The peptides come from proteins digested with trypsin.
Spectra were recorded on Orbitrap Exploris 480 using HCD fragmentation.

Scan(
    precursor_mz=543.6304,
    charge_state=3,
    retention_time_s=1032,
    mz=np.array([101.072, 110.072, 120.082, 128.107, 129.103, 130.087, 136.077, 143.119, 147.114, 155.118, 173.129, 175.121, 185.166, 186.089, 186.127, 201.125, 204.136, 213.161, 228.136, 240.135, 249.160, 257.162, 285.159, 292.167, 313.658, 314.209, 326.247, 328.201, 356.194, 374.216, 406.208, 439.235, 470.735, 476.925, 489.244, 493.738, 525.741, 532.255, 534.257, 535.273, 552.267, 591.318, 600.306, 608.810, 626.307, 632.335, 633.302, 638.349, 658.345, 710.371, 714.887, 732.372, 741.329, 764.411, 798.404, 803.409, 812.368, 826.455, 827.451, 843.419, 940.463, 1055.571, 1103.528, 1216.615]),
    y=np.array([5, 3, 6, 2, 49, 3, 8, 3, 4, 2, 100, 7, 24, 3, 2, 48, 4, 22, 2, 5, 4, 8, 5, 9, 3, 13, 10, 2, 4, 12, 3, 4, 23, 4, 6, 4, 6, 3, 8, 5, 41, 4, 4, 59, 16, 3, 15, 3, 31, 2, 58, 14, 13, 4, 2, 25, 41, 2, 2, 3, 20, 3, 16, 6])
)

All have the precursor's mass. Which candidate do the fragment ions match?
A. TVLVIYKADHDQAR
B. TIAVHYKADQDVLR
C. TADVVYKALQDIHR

A = TVLVIYKADHDQAR. Count the b and y ions that match: 17 for A, 2 for B and 2 for C.

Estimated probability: 0.99
Peak annotations: 173.129: a2; 608.810: y10++; 714.887: y12++; 201.125: b2; 552.267: y9++; 812.368: y7; 658.345: y11++; 185.166: internal VL-CO; 470.735: y8++; 213.161: internal VL; 940.463: y8; 626.307: y5; 1103.528: y9; 314.209: b3; 741.329: y6; 374.216: y3; 326.247: internal LVI; 292.167: internal YK; 136.077: Imm-Y; 175.121: y1; 489.244: y4; 1216.615: y10; 101.072: Imm-Q; 439.235: y11+++; 476.925: y12+++; 110.072: Imm-H; 313.658: y5++